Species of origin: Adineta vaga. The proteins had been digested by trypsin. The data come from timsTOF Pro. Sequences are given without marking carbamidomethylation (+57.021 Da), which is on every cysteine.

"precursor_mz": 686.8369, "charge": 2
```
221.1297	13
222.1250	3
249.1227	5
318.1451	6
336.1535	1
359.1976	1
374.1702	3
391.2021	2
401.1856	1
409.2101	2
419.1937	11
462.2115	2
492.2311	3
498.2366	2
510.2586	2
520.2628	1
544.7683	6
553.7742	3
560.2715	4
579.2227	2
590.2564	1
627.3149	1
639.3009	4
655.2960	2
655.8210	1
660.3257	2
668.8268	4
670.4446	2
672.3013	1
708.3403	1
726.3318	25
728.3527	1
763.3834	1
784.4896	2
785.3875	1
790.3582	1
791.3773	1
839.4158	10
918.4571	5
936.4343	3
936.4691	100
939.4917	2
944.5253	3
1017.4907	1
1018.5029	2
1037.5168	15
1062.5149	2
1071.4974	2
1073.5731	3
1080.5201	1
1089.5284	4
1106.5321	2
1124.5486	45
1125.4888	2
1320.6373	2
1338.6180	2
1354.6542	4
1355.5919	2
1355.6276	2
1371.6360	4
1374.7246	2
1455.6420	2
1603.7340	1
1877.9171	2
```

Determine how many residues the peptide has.
Residues: 12.

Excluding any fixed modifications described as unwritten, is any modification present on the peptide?
No modifications to list.

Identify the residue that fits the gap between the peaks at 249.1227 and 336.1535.
A difference of 87.0308 is observed; it matches serine (S), residue mass 87.0320.

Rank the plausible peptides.
TFSTPISFDETK
Probability correct: 99%
Alternative assignments: none

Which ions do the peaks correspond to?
{"936.4691": "y8", "1124.5486": "y10", "726.3318": "y6", "1037.5168": "y9", "221.1297": "a2", "419.1937": "b4-H2O", "839.4158": "y7", "318.1451": "b3-H2O", "918.4571": "y8-H2O", "249.1227": "b2", "560.2715": "int PISFD", "639.3009": "y5", "492.2311": "y4", "553.7742": "y10-H2O²⁺", "1106.5321": "y10-H2O", "510.2586": "y9-H2O²⁺", "336.1535": "b3"}

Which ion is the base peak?
Assignment for m/z 936.4691: y8, i.e. the last 8 residues (PISFDETK), charge 1+.

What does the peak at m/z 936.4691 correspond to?
The ion y8 gives the peak at m/z 936.4691; it corresponds to the last 8 residues (PISFDETK), charge 1+.

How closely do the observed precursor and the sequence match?
Calculated m/z 686.8352 implies an error of +2.5 ppm.